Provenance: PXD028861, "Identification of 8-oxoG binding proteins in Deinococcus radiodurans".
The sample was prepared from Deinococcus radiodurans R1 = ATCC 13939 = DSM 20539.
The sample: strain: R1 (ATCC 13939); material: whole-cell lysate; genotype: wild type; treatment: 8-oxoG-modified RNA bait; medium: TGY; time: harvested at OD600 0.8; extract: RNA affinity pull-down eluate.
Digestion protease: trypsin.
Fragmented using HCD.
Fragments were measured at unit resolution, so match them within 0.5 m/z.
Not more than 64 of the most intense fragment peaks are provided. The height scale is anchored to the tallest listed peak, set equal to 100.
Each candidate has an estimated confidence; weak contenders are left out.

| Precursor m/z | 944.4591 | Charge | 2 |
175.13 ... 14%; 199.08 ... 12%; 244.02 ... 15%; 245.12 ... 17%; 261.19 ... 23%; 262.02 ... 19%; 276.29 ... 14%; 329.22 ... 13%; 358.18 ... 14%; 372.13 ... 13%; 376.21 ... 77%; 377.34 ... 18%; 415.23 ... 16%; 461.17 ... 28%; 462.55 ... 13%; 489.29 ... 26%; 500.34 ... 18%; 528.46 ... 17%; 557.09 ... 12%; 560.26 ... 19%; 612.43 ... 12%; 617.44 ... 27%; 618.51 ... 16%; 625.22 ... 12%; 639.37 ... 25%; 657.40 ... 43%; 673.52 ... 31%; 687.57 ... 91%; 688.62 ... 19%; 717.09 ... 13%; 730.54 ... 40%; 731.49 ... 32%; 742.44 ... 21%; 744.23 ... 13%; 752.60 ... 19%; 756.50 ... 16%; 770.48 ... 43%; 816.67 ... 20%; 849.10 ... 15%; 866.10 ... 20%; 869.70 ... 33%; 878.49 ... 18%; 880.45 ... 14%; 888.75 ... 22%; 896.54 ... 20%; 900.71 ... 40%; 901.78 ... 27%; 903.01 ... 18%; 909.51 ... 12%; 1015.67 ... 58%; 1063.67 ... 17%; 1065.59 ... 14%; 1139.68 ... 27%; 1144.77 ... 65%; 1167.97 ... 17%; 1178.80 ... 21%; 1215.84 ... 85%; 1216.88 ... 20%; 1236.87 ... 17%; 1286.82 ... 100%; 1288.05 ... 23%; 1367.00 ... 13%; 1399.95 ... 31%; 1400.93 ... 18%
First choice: MEDILAAEAQEPQSVTR (very strong)
Formula: C78H130N22O30S
Organism: Deinococcus radiodurans
Precursor neutral mass: 1886.904 Da
Order taken from the database: M1-E2, A9-Q10, P12-Q13, S14-V15, T16-R17
Ions assigned:
y2 276.29
y4 462.55
y6 687.57
y7 816.67
y9 1015.67
y10 1144.77
y11 1215.84
y12 1286.82
y13 1399.95
b2 261.19
b3 376.21
b4 489.29
b6 673.52
b3-H2O 358.18
b3+i 377.34
y6+i 688.62
y11+i 1216.88
y13+i 1400.93